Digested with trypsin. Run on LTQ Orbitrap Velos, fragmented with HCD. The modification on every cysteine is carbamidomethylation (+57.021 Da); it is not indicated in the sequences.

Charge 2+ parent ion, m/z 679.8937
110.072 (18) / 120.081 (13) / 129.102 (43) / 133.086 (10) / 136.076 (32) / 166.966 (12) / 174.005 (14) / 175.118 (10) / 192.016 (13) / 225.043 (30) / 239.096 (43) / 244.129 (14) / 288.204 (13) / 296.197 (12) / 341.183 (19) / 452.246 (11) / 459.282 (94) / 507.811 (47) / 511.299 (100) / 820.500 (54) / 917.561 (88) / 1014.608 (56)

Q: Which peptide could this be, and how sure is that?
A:
1) KDTPPPLVPPAAR: 0.99

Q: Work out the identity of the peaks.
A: 511.299 y5 | 459.282 y9^2 | 917.561 y9 | 1014.608 y10 | 820.500 y8 | 507.811 y10^2 | 244.129 b2 | 175.118 y1

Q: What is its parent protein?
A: Methylosome protein WDR77 (Wdr77, Q99J09), residues 3 to 15.